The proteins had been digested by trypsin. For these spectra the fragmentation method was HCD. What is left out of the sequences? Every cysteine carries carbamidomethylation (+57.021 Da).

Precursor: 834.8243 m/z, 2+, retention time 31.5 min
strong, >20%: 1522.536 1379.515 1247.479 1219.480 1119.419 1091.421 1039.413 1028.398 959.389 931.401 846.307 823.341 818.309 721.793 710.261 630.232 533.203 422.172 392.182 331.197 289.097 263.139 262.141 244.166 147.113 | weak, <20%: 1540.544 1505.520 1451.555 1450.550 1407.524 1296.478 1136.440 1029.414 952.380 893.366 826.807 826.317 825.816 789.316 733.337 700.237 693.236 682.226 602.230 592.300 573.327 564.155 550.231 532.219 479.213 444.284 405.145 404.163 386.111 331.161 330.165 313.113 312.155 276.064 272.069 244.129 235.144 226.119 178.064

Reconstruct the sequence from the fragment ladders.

Since the precursor at m/z 834.8243 has charge 2+, its neutral mass is 1667.634 Da.

y-ion series, C-terminus onward, starting at 19.018 (water plus a proton):
y1 147.113: +128.095 = K
y2 262.141: +115.028 = D
y3 422.172: +160.031 = C(+57.02)
y4 550.231: +128.059 = Q
y5 710.261: +160.030 = C(+57.02)
y6 823.341: +113.080 = L/I
y7 952.380: +129.039 = E
y8 1039.413: +87.033 = S
Difference between MH+ and the last y ion: 629.23 = unidentified residues

The b series goes from the N-terminus, and its starting value is a proton (1.007):
b? 630.232: +629.225 = unidentified residues
b? 846.307: +216.075 = possibly D + T, or E + S (order not shown)
b? 959.389: +113.082 = L/I
b? 1119.419: +160.030 = C(+57.02)
b? 1247.479: +128.060 = Q
b? 1407.524: +160.045 = C(+57.02)
b? 1522.536: +115.012 = D
Last b ion to whole peptide (MH+, less water): 128.09 = K

Putting the steps together: <629.225>SELCQCDK. This is not a full sequence. Each L may be isoleucine.

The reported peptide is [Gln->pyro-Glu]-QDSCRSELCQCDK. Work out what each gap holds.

[Gln->pyro-Glu]-QDSC[Carbamidomethyl]R weighs 629.223, for the gap of 629.225.
The whole peptide comes to 1667.634 Da, against 1667.634 measured.

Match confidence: 0.99
Fragment assignments: 147.113 -> y1, 244.129 -> y2-18, 262.141 -> y2, 276.064 -> int. CD, 289.097 -> int. CQ, 312.155 -> int. SEL-18, 330.165 -> int. SEL, 404.163 -> y3-18, 405.145 -> y3-17, 422.172 -> y3, 532.219 -> y4-18, 533.203 -> y4-17, 550.231 -> y4, 564.155 -> int. CQCD, 630.232 -> b5, 693.236 -> y5-17, 700.237 -> b6-17, 710.261 -> y5, 721.793 -> y11^2+, 818.309 -> a7, 823.341 -> y6, 825.816 -> prec-18^2+, 826.317 -> prec-17^2+, 846.307 -> b7, 952.380 -> y7, 959.389 -> b8, 1039.413 -> y8, 1091.421 -> a9, 1119.419 -> b9, 1219.480 -> a10, 1247.479 -> b10, 1379.515 -> a11, 1407.524 -> b11, 1505.520 -> b12-17, 1522.536 -> b12